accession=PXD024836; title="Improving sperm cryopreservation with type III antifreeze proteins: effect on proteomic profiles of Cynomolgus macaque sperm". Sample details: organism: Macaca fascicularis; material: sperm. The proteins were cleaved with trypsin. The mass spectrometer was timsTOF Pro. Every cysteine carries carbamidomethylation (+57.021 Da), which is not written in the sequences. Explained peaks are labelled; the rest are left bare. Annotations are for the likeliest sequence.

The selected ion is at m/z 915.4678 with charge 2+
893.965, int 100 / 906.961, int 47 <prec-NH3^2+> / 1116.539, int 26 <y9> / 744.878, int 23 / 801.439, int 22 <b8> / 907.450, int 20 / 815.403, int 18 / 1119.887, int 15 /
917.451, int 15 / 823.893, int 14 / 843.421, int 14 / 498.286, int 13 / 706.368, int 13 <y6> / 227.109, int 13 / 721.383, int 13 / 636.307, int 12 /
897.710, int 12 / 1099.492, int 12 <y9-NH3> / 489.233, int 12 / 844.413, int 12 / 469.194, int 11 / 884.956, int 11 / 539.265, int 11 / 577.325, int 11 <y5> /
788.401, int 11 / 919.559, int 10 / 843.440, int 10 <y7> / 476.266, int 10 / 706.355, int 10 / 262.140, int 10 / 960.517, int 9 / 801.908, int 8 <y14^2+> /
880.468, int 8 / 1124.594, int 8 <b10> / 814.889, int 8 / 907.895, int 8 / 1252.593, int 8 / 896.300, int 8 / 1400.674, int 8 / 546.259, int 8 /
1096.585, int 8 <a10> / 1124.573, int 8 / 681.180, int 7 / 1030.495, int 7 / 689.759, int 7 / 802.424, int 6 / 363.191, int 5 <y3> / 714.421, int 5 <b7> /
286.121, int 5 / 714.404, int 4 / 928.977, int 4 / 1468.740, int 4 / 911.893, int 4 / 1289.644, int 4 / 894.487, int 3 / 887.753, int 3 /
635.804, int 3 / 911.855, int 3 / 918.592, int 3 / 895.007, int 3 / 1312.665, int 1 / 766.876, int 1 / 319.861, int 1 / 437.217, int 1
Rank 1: (+43.01)-AIASSLKSWHETLTSR (40%)
Precursor neutral mass: 1828.921 Da